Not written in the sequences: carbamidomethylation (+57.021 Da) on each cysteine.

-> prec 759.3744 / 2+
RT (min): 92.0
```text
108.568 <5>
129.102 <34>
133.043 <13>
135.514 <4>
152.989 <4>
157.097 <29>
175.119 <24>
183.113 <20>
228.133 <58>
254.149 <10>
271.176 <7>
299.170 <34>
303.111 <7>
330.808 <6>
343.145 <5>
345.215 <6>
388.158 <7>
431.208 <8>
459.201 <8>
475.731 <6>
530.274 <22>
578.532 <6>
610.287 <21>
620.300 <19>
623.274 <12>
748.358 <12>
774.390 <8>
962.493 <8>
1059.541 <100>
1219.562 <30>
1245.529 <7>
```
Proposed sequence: GVAACPTLQSQTER
Confidence: 0.99
PTMs: only the fixed ones | Molecular formula: C61H104N20O23S | Mass error: +2.5 ppm | Explained intensity: 80% | Bonds covered: 8 of 13 | Residues the ladder does not order: G1-V2, T7-L8, S10-E13
Marked peaks:
a2 129.102
imm. C(cam) 133.043
b2 157.097
y1 175.119
b3 228.133
a4 271.176
b4 299.170
internal AAC 303.111
a5 431.208
b5 459.201
y9(2+) 530.274
y10(2+) 610.287
y5 620.300
y6 748.358
y8 962.493
y9 1059.541
y10 1219.562

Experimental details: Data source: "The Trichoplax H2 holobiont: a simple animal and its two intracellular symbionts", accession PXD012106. Derived from Trichoplax sp. H2. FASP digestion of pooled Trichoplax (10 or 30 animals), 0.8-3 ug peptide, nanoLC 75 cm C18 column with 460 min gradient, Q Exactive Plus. Sample details: material: whole animals. Digest: trypsin. The data were collected using HCD fragmentation.